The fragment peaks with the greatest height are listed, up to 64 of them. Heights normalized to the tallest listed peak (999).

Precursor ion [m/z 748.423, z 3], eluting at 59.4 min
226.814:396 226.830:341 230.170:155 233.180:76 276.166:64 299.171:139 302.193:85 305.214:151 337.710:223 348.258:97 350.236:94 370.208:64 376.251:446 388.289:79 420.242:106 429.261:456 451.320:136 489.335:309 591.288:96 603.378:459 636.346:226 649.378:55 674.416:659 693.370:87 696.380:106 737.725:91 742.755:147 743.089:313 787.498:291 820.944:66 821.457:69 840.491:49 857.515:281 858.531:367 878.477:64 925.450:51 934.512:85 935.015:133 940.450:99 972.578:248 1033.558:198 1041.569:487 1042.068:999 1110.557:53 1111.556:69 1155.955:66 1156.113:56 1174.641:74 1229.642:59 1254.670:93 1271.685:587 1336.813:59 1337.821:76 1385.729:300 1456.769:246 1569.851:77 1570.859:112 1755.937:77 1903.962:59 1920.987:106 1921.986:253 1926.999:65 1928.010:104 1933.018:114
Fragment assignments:
ion	m/z
internal INA	299.17
cleaved tag	305.21
a1	348.26
internal NALA	370.21
b1	376.25
y4++	429.26
b2	489.34
b3	603.38
y8++	636.35
b4	674.42
y9++	693.37
precursor-NH3+++	742.76
precursor-NH3+++ M+1	743.09
b5	787.50
y12++	820.94
y4-NH3	840.49
y4	857.52
b6	858.53
y14++	934.51
y14++ M+1	935.02
b7	972.58
y7	1174.64
y8-NH3	1254.67
y8	1271.69
y9	1385.73
y10	1456.77
y11	1569.85
y11 M+1	1570.86
Peptide: (tmtpro)-AINALANPTTN(deam)SYK(tmtpro)R - 98%
Modified residues: a TMTpro tag on the N-terminus, deamidation on N11 and a TMTpro tag on K14
Chemical formula: C86[13C]14H165N23[15N]4O30
Theoretical neutral mass: 2242.2567 Da
Share of listed intensity explained: 55%
Bonds covered: 9 of 14
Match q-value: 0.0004

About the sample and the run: Digestion enzyme: trypsin. Data acquired on Orbitrap Fusion Lumos.